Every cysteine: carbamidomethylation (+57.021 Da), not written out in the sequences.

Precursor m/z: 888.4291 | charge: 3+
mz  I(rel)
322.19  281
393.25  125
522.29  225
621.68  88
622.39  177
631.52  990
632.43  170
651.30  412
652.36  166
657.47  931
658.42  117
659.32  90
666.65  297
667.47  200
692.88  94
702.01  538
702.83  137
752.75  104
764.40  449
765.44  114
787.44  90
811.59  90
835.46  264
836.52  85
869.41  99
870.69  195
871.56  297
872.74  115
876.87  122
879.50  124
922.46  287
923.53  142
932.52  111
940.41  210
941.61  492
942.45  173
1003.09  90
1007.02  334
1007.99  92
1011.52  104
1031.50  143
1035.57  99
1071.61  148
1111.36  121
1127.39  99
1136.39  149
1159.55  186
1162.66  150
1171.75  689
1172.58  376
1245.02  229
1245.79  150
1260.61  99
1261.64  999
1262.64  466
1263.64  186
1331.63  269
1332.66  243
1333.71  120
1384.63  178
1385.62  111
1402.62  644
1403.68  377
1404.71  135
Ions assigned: 322.19 [y2 +FR]; 393.25 [y3 +A]; 522.29 [y4 +E]; 651.30 [y5 +E]; 764.40 [y6 +L]; 835.46 [y7 +A]; 922.46 [y8 +S]; 1035.57 [y9 +L]; 1261.64 [y11 +PE]; 1332.66 [y12 +A]; 752.75 [y14^2 +TA]; 1003.09 [y20^2]; 1111.36 [y22^2 +SE]; 787.44 [b8]; 1031.50 [b10 +N[Deamidated]E]; 1159.55 [b12 +GA]; 1260.61 [b13 +T]; 1331.63 [b14 +A]; 1402.62 [b15 +A]; 702.01 [b15^2]; 871.56 [b18^2 +PEL]; 1007.02 [b21^2 +SAL]; 1071.61 [b22^2 +E]; 1171.75 [b24^2 +EA]; 1245.02 [b25^2 +F]; 657.47 [b14-18^2]; 1384.63 [b15-18]; 692.88 [b15-18^2]; 941.61 [b20-18^2]; 1162.66 [b24-18^2]; 652.36 [y5 isotope]; 765.44 [y6 isotope]; 836.52 [y7 isotope]; 923.53 [y8 isotope]; 1262.64 [y11 isotope]; 1333.71 [y12 isotope]; 1385.62 [b15-18 isotope]
Proposed peptide: LSLESEGAN[Deamidated]EGATAAPELSALEEAFR
Match confidence: 95%
Formula: C113H179N29O45
Calculated monoisotopic mass: 2662.2610 Da
Share of listed intensity explained: 67%
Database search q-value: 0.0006
Taxon: Mus musculus
Residues whose order the peaks leave open: L1-E4, S5-E6, G7-A8, N9-E10, G11-A12, P16-E17

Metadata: The biological material was derived from Mus musculus. Sample conditions: strain: C57BL/6; material: brain cortex. Digestion was done with trypsin. Spectra were recorded on Orbitrap Fusion Lumos using CID fragmentation. Fragment m/z values are accurate only to about 0.5.